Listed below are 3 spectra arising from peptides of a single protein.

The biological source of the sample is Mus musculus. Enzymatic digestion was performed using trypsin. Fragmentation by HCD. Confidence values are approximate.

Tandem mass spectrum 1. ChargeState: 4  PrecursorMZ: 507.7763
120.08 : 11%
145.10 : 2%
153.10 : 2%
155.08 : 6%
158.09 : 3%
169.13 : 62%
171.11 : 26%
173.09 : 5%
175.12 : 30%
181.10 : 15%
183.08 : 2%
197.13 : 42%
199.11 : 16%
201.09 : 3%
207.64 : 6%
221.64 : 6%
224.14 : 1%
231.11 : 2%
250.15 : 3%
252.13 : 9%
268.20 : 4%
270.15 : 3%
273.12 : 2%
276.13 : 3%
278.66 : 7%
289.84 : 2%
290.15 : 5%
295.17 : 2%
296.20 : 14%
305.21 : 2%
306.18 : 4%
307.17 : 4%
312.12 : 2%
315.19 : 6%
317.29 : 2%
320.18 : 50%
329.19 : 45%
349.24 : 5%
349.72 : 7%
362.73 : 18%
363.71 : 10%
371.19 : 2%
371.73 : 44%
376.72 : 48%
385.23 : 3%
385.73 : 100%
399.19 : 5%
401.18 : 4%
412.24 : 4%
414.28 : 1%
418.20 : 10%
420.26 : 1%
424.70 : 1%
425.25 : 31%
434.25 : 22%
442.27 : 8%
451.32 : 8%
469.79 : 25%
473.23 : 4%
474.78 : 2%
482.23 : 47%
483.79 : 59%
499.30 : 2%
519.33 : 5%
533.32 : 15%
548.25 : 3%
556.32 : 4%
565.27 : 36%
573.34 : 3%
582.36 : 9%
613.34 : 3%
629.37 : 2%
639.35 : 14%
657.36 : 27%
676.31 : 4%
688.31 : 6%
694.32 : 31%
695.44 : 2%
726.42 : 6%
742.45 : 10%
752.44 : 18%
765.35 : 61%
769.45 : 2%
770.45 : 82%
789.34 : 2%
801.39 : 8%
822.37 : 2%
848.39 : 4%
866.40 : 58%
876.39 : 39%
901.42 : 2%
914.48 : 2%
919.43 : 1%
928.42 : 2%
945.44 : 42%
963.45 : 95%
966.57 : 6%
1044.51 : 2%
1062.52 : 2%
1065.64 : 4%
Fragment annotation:
175.12 → y1 +R
290.15 → y2 +D
418.20 → y3 +Q
565.27 → y4 +F
694.32 → y5 +E
765.35 → y6 +A
866.40 → y7 +T
963.45 → y8 +P
482.23 → y8^2
1062.52 → y9 +V
442.27 → b1 +(+304.21)-H
221.64 → b1^2
499.30 → b2 +G
250.15 → b2^2
556.32 → b3 +G
278.66 → b3^2
657.36 → b4 +T
329.19 → b4^2
770.45 → b5 +I
385.73 → b5^2
434.25 → b6^2 +P
966.57 → b7 +V
483.79 → b7^2
1065.64 → b8 +V
533.32 → b8^2
158.09 → y1-NH3
273.12 → y2-NH3
401.18 → y3-NH3
548.25 → y4-NH3
676.31 → y5-H2O
848.39 → y7-H2O
424.70 → y7-H2O^2
945.44 → y8-H2O
473.23 → y8-H2O^2
1044.51 → y9-H2O
639.35 → b4-H2O
320.18 → b4-H2O^2
752.44 → b5-H2O
376.72 → b5-H2O^2
425.25 → b6-H2O^2
474.78 → b7-H2O^2
414.28 → a1
629.37 → a4
742.45 → a5
145.10 → internal TA-CO
155.08 → internal TA-H2O
169.13 → internal PV-CO
171.11 → internal PT-CO
173.09 → internal TA
181.10 → internal PT-H2O
183.08 → internal AE-H2O
197.13 → internal PV
199.11 → internal PT
201.09 → internal AE
252.13 → internal PTA-H2O
270.15 → internal PTA
276.13 → internal FQ
296.20 → internal PVV
399.19 → internal PTAE
120.08 → imm(F)
305.21 → whole tag
Proposed sequence: (+304.21)-HGGTIPVVPTAEFQDR - very high

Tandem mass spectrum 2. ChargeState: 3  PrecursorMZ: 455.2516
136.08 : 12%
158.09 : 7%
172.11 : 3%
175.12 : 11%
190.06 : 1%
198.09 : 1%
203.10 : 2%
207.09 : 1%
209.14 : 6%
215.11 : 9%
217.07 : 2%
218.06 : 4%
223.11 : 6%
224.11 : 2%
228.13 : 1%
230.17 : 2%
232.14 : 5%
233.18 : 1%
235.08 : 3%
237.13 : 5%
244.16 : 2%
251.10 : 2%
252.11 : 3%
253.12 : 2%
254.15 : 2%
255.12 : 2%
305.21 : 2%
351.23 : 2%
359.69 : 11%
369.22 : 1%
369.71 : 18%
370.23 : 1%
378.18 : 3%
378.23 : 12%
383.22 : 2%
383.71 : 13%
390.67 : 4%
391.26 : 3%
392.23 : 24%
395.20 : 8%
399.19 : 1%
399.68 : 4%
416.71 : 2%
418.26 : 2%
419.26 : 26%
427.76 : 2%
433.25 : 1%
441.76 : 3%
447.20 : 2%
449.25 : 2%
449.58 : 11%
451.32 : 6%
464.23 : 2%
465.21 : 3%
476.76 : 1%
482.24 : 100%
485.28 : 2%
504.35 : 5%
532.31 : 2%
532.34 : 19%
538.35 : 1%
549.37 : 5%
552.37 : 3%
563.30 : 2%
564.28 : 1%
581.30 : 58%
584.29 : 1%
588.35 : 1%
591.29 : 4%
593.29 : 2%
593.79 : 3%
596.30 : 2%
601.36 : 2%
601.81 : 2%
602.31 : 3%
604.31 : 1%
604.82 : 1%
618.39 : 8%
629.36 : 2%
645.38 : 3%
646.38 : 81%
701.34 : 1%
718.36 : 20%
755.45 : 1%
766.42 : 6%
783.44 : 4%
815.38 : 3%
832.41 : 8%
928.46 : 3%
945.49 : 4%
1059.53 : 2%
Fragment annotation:
175.12 → y1 +R
232.14 → y2 +G
395.20 → y3 +Y
482.24 → y4 +S
581.30 → y5 +V
718.36 → y6 +H
359.69 → y6^2
832.41 → y7 +N
416.71 → y7^2
945.49 → y8 +L
419.26 → b1 +(+304.21)-N
532.34 → b2 +L
646.38 → b3 +N
783.44 → b4 +H
392.23 → b4^2
441.76 → b5^2 +V
485.28 → b6^2 +S
158.09 → y1-NH3
215.11 → y2-NH3
378.18 → y3-NH3
464.23 → y4-H2O
465.21 → y4-NH3
563.30 → y5-H2O
564.28 → y5-NH3
701.34 → y6-NH3
815.38 → y7-NH3
928.46 → y8-NH3
629.36 → b3-NH3
766.42 → b4-NH3
383.22 → b4-H2O^2
383.71 → b4-NH3^2
433.25 → b5-NH3^2
476.76 → b6-NH3^2
391.26 → a1
504.35 → a2
618.39 → a3
755.45 → a4
449.25 → precursor-H2O^3
449.58 → precursor-NH3^3
209.14 → internal HV-CO
223.11 → internal SY-CO
224.11 → internal NH-CO
228.13 → internal LN
237.13 → internal HV
251.10 → internal SY
252.11 → internal NH
136.08 → imm(Y)
305.21 → whole tag
Proposed sequence: (+304.21)-NLNHVSYGR - very high

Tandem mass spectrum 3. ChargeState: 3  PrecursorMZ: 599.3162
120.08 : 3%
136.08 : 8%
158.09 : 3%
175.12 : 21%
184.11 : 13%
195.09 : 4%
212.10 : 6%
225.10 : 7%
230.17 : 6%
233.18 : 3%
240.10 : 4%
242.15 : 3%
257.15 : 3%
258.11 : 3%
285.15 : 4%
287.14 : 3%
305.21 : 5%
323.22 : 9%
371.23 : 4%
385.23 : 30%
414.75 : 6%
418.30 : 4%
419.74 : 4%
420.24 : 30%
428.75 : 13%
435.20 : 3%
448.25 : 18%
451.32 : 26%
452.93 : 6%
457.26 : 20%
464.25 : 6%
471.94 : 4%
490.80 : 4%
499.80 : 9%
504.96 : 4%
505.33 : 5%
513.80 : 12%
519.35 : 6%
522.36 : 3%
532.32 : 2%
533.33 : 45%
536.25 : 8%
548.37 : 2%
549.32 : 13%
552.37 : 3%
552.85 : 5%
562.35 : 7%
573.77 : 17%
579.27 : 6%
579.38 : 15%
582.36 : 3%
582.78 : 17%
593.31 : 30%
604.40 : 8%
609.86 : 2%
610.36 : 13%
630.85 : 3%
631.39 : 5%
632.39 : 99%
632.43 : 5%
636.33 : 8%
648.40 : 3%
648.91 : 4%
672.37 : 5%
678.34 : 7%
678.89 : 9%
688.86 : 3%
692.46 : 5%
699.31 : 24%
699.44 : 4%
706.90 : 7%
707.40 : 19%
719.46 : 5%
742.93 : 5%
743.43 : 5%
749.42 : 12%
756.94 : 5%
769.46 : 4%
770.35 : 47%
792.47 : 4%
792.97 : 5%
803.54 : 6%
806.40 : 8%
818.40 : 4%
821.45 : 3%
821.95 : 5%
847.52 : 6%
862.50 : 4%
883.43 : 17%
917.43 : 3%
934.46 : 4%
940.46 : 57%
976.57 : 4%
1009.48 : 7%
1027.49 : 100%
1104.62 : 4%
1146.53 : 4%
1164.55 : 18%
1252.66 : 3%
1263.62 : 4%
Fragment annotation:
175.12 → y1 +R
435.20 → y3 +ME
536.25 → y4 +T
699.31 → y5 +Y
770.35 → y6 +A
883.43 → y7 +L
940.46 → y8 +G
1027.49 → y9 +S
1164.55 → y10 +H
582.78 → y10^2
1263.62 → y11 +V
688.86 → y12^2 +I
420.24 → b1 +(+304.21)-D
533.33 → b2 +I
632.39 → b3 +V
769.46 → b4 +H
385.23 → b4^2
428.75 → b5^2 +S
457.26 → b6^2 +G
513.80 → b7^2 +L
549.32 → b8^2 +A
630.85 → b9^2 +Y
158.09 → y1-NH3
287.14 → y2-NH3
1009.48 → y9-H2O
1146.53 → y10-H2O
573.77 → y10-H2O^2
419.74 → b5-H2O^2
448.25 → b6-H2O^2
672.37 → b10-H2O^2
505.33 → a2
604.40 → a3
593.31 → precursor-H2O^3
225.10 → internal HS
242.15 → internal GLA
136.08 → imm(Y)
305.21 → whole tag
Proposed sequence: (+304.21)-DIVHSGLAYTMER - very high

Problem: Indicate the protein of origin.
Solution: Glutamate dehydrogenase 1, mitochondrial (Glud1, P26443).

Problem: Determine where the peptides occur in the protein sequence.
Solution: NLNHVSYGR (445-453), HGGTIPVVPTAEFQDR (481-496), DIVHSGLAYTMER (504-516).

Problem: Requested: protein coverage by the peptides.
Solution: 7% coverage, from 38 of 558 residues.